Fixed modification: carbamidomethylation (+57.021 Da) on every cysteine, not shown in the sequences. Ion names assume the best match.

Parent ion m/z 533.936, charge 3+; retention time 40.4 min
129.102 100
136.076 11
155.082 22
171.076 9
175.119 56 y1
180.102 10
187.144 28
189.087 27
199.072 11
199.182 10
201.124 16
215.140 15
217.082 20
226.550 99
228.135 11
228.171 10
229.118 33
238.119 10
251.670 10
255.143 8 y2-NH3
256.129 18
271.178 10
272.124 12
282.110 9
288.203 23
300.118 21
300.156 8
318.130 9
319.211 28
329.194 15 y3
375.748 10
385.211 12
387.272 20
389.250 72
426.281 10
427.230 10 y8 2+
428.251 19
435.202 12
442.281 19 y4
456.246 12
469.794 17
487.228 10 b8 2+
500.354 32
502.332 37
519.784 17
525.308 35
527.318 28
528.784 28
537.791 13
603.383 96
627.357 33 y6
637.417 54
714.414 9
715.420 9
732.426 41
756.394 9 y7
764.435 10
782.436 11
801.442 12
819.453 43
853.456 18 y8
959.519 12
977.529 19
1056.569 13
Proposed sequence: IM(ox)KGWDPEGQLGPR, probable, 90%
Matched intensity: 12% | Backbone bonds with an ion: 6 of 13
Apparently also in the isolation window: VKDLAPGTSETITLR, charge 3, m/z 534.30; its peaks: 228.171 [b2], 288.203 [y2], 389.250 [y3], 502.332 [y4], 527.318 [b5], 603.383 [y5], 732.426 [y6], 782.436 [b8], 819.453 [y7], 977.529 [y9]

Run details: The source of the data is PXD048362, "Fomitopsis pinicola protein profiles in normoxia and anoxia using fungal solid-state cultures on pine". The analysed material came from Fomitopsis pinicola. The digest was prepared with trypsin. Which instrument? Orbitrap Exploris 480.